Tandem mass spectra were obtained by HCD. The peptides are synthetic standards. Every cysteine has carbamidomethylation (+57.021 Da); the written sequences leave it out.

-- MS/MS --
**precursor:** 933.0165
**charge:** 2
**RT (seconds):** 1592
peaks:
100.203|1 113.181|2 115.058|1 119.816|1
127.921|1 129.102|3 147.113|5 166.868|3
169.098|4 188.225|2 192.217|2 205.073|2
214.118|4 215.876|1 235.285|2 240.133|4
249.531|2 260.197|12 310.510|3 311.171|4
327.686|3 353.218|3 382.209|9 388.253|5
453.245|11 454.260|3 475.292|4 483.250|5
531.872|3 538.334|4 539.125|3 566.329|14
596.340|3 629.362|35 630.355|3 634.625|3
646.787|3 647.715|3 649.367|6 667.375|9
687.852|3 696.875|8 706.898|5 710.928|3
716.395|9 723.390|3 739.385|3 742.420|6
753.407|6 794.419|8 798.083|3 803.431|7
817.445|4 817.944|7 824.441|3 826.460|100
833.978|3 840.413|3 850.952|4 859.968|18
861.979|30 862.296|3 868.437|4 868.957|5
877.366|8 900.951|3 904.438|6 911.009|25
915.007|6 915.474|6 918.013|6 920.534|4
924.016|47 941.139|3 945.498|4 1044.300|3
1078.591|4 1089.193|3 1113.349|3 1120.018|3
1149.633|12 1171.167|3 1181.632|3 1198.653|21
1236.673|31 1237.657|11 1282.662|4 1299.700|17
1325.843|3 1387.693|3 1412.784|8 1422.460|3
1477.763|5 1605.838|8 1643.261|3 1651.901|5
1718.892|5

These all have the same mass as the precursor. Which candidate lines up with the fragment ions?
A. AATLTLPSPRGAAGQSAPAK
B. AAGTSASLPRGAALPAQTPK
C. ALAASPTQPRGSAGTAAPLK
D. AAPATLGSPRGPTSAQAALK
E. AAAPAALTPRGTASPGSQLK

E, which is AAAPAALTPRGTASPGSQLK.

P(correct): 99%
Labelled peaks: 129.102 -> y1-H2O | 147.113 -> y1 | 169.098 -> int AP | 214.118 -> b3 | 240.133 -> int AAP | 260.197 -> y2 | 311.171 -> b4 | 353.218 -> int PAAL | 382.209 -> b5 | 388.253 -> y3 | 453.245 -> b6 | 475.292 -> y4 | 538.334 -> a7 | 566.329 -> b7 | 629.362 -> y6 | 649.367 -> b8-H2O | 667.375 -> b8 | 706.898 -> y14 2+ | 716.395 -> y7 | 739.385 -> b17 2+ | 742.420 -> y15 2+ | 794.419 -> b18-H2O 2+ | 803.431 -> b18 2+ | 817.445 -> y17-H2O 2+ | 817.944 -> y17-NH3 2+ | 826.460 -> y17 2+ | 850.952 -> b19-H2O 2+ | 859.968 -> b19 2+ | 861.979 -> y18 2+ | 920.534 -> b10 | 924.016 -> precursor-H2O 2+ | 945.498 -> y10 | 1078.591 -> b12 | 1149.633 -> b13 | 1181.632 -> y12-NH3 | 1198.653 -> y12 | 1236.673 -> b14 | 1282.662 -> y13-NH3 | 1299.700 -> y13 | 1412.784 -> y14 | 1477.763 -> b17 | 1605.838 -> b18 | 1651.901 -> y17